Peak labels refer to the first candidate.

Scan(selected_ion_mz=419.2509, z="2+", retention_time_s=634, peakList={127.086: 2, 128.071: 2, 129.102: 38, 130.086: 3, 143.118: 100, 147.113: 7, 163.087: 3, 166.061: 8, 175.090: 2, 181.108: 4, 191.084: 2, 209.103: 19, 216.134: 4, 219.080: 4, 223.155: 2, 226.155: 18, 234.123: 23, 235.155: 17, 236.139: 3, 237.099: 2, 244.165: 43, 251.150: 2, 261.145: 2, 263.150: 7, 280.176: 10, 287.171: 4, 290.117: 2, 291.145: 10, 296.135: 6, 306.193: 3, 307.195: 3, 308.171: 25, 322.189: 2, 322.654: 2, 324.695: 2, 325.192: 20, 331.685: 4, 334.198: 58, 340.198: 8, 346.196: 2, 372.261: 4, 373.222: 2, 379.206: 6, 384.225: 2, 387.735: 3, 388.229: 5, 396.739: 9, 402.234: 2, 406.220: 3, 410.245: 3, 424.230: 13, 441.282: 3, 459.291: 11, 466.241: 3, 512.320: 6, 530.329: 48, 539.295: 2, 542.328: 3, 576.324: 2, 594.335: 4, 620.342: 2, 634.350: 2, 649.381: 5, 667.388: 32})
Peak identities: 147.11 y1 +K; 244.17 y2 +P; 372.26 y3 +K; 459.29 y4 +S; 530.33 y5 +A; 667.39 y6 +H; 334.20 y6^2+; 308.17 b2 +[Carbamidomethyl]-LH; 379.21 b3 +A; 466.24 b4 +S; 594.34 b5 +K; 346.20 b6^2+ +P; 129.10 y1-18; 130.09 y1-17; 226.16 y2-18; 441.28 y4-18; 512.32 y5-18; 649.38 y6-18; 325.19 y6-18^2+; 576.32 b5-18; 143.12 a1; 280.18 a2; 410.25 precursor-18^2+; 181.11 int. HA-28; 209.10 int. HA; 216.13 int. SK; 287.17 int. ASK; 296.14 int. HAS; 384.23 int. ASKP; 424.23 int. HASK
Peptide: [Carbamidomethyl]-LHASKPK
Reliability: 85%
Other candidates: none found
PTMs: carbamidomethylation on the N-terminus
Theoretical neutral mass: 836.4868 Da
Precursor error: +0.5 ppm
Backbone bonds with an ion: 6 of 6
Measured neutral mass: 836.487 Da
Residues whose order the peaks leave open: none

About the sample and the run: Cleavage enzyme: trypsin. MS2 spectra: HCD, acquired on Orbitrap Exploris 480.